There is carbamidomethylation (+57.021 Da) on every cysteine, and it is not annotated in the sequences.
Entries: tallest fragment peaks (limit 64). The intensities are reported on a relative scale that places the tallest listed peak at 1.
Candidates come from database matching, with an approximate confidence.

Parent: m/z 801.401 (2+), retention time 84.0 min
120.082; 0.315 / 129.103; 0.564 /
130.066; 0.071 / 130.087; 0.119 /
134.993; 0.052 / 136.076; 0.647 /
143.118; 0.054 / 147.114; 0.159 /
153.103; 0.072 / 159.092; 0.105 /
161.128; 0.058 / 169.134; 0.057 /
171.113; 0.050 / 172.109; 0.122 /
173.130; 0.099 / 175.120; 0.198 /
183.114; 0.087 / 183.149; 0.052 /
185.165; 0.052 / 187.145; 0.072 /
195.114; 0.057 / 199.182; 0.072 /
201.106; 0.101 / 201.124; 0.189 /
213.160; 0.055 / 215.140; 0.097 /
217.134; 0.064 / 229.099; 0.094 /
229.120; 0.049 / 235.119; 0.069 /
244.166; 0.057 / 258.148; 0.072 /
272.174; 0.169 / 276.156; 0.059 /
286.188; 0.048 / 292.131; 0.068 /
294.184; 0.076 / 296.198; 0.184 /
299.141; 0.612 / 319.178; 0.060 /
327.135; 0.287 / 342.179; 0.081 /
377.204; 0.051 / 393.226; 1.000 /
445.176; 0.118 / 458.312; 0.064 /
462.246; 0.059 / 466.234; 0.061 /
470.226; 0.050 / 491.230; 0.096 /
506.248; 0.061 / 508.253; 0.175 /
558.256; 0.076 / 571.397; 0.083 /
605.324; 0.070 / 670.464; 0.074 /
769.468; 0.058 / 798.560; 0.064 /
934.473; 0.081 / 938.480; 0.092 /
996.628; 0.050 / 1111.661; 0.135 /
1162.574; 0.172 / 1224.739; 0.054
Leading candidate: no peptide assigned
Neutral mass: 1600.787 Da

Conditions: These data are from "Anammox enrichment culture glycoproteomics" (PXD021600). Species in the dataset: Candidatus Kuenenia stuttgartensis and Candidatus Brocadia sapporoensis. Sample details: material: enrichment culture biomass. Enzymatic digestion was performed using trypsin. The peptide ions were fragmented by HCD; the mass spectrometer was Q Exactive.